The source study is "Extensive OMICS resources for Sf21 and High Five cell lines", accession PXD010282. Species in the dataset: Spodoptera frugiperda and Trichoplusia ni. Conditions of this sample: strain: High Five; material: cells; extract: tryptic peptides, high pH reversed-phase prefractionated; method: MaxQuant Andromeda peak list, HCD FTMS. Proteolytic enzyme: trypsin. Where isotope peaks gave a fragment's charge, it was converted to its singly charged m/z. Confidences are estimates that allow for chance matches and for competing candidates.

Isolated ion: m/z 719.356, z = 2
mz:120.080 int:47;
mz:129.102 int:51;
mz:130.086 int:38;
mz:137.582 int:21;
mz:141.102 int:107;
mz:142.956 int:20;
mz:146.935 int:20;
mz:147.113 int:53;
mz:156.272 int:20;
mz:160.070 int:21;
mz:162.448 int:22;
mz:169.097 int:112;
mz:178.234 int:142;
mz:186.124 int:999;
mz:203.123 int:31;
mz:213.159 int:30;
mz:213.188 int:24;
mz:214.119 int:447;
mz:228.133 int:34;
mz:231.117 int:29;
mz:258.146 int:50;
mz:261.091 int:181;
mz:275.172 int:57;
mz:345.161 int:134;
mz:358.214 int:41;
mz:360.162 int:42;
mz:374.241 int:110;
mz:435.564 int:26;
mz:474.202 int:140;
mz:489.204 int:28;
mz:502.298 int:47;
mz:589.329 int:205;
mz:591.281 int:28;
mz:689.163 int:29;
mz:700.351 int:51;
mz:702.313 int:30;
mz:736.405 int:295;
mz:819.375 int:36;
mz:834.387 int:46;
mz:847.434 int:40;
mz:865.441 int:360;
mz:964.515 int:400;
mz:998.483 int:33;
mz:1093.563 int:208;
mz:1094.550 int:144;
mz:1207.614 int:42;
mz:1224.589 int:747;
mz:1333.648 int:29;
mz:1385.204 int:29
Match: NVMEVEFSQVQK 99%
Elemental formula: C62H100N16O21S
Theoretical neutral mass: 1436.6970 Da
Matched intensity: 81%
Bond coverage: 10 of 11
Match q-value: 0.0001
Observed mass: 1436.697 Da
Assigned peaks: {"y1": 147.113, "y2": 275.172, "y3": 374.241, "y4": 502.298, "y5": 589.329, "y6": 736.405, "y7": 865.441, "y8": 964.515, "y9": 1093.563, "y10": 1224.589, "b2": 214.119, "b3": 345.161, "b4": 474.202, "b6": 702.313, "y1-H2O": 129.102, "y1-NH3": 130.086, "y2-NH3": 258.146, "y7-H2O": 847.434, "a2": 186.124, "int. VM-CO": 203.123, "int. QV": 228.133, "int. VM": 231.117, "int. ME": 261.091, "int. MEVE": 489.204, "immonium F": 120.080}